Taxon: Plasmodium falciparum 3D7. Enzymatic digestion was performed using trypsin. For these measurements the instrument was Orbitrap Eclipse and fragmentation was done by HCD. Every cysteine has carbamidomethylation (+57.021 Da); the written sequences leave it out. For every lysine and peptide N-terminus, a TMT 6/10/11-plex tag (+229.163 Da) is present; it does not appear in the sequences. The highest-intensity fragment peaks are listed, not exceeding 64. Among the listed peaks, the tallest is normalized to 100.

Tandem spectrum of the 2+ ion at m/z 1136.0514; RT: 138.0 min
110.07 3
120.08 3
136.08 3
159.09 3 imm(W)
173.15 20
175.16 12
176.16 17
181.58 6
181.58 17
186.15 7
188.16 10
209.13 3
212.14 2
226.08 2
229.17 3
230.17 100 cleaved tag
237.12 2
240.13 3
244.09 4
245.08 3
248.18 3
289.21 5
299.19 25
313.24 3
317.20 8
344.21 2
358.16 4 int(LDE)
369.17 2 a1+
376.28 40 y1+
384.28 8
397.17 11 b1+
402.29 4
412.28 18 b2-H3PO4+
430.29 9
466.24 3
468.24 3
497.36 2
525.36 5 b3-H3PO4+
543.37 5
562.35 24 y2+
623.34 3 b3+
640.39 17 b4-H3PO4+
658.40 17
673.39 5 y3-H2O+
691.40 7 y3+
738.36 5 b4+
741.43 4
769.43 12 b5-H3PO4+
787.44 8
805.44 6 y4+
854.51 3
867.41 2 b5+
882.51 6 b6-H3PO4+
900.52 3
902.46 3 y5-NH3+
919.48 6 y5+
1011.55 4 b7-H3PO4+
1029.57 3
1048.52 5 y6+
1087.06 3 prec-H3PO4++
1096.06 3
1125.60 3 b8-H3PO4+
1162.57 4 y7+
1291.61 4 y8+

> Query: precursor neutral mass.
A neutral mass of 2270.088 Da follows from (m/z − 1.00728) × 2.

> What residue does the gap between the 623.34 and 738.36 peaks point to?
The spacing of 115.02 matches aspartate (D), whose residue mass is 115.03.

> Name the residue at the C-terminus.
That is lysine (K).

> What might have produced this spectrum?
S(+79.97)LLDELENENNEWK
Reliability: 99%

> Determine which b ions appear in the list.
b1, b3, b4 and b5.